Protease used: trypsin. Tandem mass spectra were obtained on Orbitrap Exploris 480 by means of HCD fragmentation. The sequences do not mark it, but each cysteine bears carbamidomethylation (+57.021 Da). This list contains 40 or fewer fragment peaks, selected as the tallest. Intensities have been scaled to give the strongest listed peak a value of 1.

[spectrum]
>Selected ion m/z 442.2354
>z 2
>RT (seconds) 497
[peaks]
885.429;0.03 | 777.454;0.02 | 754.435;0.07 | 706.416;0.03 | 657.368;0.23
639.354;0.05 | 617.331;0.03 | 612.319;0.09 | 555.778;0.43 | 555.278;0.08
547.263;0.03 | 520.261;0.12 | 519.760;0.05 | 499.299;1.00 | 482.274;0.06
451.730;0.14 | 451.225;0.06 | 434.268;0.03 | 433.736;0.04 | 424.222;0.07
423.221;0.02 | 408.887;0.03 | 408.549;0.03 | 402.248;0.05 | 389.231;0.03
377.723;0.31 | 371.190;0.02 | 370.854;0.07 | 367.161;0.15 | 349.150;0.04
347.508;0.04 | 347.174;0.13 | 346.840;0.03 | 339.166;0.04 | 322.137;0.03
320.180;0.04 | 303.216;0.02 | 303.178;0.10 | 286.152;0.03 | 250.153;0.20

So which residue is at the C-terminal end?
R, arginine.

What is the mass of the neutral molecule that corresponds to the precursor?
M = (m/z − 1.00728) × 2 = 882.456 Da.

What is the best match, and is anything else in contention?
EPGTPVQR (almost certain, 99%)

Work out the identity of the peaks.
499.299 -> y4, 657.368 -> y6, 250.153 -> y4(2+), 367.161 -> b4-18, 303.178 -> y2, 482.274 -> y4-17, 402.248 -> y3, 639.354 -> y6-18, 320.180 -> y6-18(2+), 286.152 -> y2-17